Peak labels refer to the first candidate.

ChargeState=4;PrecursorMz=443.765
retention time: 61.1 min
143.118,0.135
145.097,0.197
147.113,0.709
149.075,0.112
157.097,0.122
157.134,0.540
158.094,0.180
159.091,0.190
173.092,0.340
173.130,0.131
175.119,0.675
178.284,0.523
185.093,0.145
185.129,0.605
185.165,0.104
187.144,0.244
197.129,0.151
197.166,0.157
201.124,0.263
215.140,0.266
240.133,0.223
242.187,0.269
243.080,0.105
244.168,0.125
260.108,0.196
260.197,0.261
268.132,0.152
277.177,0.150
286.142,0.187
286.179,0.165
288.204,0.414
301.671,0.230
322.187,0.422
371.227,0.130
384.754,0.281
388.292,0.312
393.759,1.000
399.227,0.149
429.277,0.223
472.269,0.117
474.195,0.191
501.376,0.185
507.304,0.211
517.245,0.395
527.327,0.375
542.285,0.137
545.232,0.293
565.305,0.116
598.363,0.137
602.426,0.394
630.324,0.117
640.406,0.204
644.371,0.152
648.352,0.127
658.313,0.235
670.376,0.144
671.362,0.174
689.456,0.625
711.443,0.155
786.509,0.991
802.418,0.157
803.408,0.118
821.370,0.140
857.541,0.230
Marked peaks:
| m/z | ion |
|---|---|
| 147.113 | y1 +K |
| 260.197 | y2 +I |
| 388.292 | y3 +K |
| 501.376 | y4 +I |
| 602.426 | y5 +T |
| 689.456 | y6 +S |
| 786.509 | y7 +P |
| 393.759 | y7++ |
| 857.541 | y8 +A |
| 429.277 | y8++ |
| 260.108 | b2 +MQ |
| 517.245 | b4 +KE |
| 630.324 | b5 +I |
| 802.418 | b7 +TA |
| 242.187 | y2-H2O |
| 384.754 | y7-H2O++ |
| 243.080 | b2-NH3 |
| 286.142 | int(PST) |
| 286.179 | int(ITA) |
| 371.227 | int(KEI) |
| 399.227 | int(PSTI) |
| 640.406 | int(PSTIKI) |
Top hit: MQKEITALAPSTIKIK
Certainty: possible
Other candidates: MQKEITALAPSTLKIK - possible
I/L variants: identical fragment masses.
Neutral mass: 1771.031 Da

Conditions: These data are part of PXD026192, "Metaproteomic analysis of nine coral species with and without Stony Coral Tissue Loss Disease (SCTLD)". Sample details: organism: Pseudodiploria strigosa; material: coral nubbin (tissue with skeleton). The digestion used trypsin. Measurements were performed with Orbitrap Fusion Lumos as the instrument.